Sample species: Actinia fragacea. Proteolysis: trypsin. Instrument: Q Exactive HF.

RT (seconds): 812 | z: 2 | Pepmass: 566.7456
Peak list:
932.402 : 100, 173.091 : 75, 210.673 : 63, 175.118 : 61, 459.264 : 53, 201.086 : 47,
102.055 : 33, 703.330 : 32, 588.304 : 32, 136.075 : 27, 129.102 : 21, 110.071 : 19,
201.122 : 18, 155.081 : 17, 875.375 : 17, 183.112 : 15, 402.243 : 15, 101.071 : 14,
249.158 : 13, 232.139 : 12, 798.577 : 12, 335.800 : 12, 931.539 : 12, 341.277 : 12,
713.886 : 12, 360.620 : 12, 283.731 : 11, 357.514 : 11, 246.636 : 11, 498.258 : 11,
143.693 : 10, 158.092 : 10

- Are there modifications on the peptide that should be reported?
  No, none.

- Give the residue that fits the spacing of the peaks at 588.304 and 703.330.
  The gap amounts to 115.026; the matching residue is aspartate (D) at residue mass 115.027.

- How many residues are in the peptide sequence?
  Residues: 12.

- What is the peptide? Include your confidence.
  AEGGDDEGGLGR (confidence 0.99)

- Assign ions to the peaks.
  102.06  Imm-E
158.09  y1-NH3
173.09  a2
175.12  y1
201.09  b2
232.14  y2
402.24  y4
459.26  y5
588.30  y6
703.33  y7
875.38  y9
932.40  y10

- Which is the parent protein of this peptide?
  Catenin alpha-2-like (LOC116299831, A0A6P8IB19, Actinia tenebrosa), residues 686 to 697.